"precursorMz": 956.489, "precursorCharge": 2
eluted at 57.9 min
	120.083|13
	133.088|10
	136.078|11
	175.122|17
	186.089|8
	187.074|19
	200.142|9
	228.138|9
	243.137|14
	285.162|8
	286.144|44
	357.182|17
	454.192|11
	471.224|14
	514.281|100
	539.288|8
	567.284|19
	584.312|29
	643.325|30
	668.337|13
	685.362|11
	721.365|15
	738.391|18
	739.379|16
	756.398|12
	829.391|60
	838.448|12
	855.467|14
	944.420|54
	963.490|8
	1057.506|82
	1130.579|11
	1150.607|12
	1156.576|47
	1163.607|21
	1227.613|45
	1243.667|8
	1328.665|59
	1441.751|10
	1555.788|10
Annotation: y1 175.12, y4 514.28, y5 643.33, y7 829.39, y8 944.42, y9 1057.51, y10 1156.58, y11 1227.61, y12 1328.67, y13 1441.75, y14 1555.79, b2 187.07, b3 286.14, b4 357.18, b5 471.22, b6 584.31, b7 685.36, b8 756.40, b9 855.47, b6-17 567.28, b7-17 668.34, b8-18 738.39, b8-17 739.38, b9-17 838.45, int AN 186.09, int NL-28 200.14, int NL 228.14, int VAN 285.16
Proposed peptide: DAVANLTAVLN[+0.9840]GEEPQNR (almost certain)
Monoisotopic mass: 1910.9334 Da
Matched intensity: 85%
Cleavages seen: 13 of 17
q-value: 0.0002
Precursor neutral mass: 1910.963 Da
Order taken from the database: D1-A2, G12-E13, P15-N17

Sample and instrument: Experimental condition: material: bacterial cells; medium: meat simulation medium; time: exponential growth phase. Protease used: trypsin. Note that the data were acquired on Q Exactive HF-X with HCD fragmentation.